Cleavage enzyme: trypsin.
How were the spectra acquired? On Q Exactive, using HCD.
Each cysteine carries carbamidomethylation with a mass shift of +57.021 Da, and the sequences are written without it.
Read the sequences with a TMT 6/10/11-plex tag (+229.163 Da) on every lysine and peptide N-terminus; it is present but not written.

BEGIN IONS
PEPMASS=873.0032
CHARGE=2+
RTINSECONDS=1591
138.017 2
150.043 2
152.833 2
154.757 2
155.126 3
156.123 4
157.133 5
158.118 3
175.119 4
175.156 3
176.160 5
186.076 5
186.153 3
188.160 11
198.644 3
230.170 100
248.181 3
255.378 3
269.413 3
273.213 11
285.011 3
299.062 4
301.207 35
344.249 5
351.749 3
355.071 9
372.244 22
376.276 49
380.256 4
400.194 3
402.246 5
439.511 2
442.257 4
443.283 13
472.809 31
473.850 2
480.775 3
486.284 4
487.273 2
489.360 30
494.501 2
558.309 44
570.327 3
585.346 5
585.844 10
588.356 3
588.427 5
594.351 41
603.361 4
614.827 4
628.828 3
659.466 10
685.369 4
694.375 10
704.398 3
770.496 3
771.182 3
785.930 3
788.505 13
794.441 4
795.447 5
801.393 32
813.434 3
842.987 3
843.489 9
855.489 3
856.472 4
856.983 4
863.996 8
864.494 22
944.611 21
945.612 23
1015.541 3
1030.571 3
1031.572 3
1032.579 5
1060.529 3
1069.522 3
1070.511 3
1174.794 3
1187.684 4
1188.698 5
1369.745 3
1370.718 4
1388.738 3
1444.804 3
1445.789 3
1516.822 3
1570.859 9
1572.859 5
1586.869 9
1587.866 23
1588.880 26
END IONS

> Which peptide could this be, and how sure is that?
  AAADQDREAVLK | confident, 99%

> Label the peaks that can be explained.
376.276 = y1 +K; 489.360 = y2 +L; 588.427 = y3 +V; 659.466 = y4 +A; 788.505 = y5 +E; 944.611 = y6 +R; 472.809 = y6(2+); 1187.684 = y8 +QD; 594.351 = y8(2+); 1444.804 = y11 +AAD; 301.207 = b1 +A; 372.244 = b2 +A; 443.283 = b3 +A; 558.309 = b4 +D; 801.393 = b6 +QD; 628.828 = b10(2+); 1369.745 = b11 +L; 685.369 = b11(2+); 770.496 = y5-18; 585.346 = y8-18(2+); 585.844 = y8-17(2+); 1069.522 = b8-17; 273.213 = a1; 344.249 = a2; 863.996 = precursor-18(2+); 864.494 = precursor-17(2+); 400.194 = QDR internal; 230.170 = whole tag; 945.612 = y6 iso1

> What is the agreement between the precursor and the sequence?
Using the theoretical m/z of 873.0015, one obtains an error of +1.9 ppm.

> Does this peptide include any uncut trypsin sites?
The sequence shows 1: after R7.

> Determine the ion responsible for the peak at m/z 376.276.
m/z 376.276 is y1: the last residue (K), charge 1+.